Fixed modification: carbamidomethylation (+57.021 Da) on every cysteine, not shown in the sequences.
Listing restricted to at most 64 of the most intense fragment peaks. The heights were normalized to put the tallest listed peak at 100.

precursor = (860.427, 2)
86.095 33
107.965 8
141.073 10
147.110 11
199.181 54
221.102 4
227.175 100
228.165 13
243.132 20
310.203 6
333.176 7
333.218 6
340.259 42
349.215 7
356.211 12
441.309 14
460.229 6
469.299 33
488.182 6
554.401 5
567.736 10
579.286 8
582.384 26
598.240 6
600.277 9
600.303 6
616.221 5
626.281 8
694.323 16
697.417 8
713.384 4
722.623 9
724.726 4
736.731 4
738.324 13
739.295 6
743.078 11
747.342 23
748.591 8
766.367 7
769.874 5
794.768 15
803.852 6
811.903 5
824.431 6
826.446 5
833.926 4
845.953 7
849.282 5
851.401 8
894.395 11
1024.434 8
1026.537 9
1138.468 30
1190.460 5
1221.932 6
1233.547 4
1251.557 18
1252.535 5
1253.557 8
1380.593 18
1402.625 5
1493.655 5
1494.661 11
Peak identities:
  147.11 y1 +K
  694.32 y6
  894.40 y8 +EA
  1138.47 y10 +DE
  1251.56 y11 +I
  626.28 y11++
  1380.59 y12 +E
  747.34 y13++ +I
  227.18 b2 +II
  340.26 b3 +I
  469.30 b4 +E
  582.38 b5 +I
  697.42 b6 +D
  826.45 b7 +E
  1026.54 b9 +EA
  1233.55 y11-H2O
  199.18 a2
  441.31 a4
  243.13 internal-IE
  86.10 imm(L/I)
Best hit: IIIEIDEEADTETTK - 0.99
PTMs: none
Calculated monoisotopic mass: 1718.8462 Da
Intensity explained: 61%
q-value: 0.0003
Source protein: Uncharacterized protein (HFX_6074, I3RAE1)
Protein positions: 3-17
Neutral mass: 1718.839 Da

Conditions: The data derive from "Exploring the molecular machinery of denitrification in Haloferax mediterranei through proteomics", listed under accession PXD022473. The biological source of the sample is Haloferax mediterranei ATCC 33500. Conditions of this sample: strain: R-4 (ATCC 33500); material: membrane fraction (detergent micelles); genotype: wild type; treatment: anaerobic with 50 mM nitrate (denitrifying); time: 6 days anaerobic incubation; medium: 20% salt water with 0.5% yeast extract; extract: Triton X-100 solubilised membrane proteins; method: reversed-phase peptide LC, positive ESI QTOF, Auto MS/MS. The protein sample was treated with trypsin for digestion. Fragmentation | CID.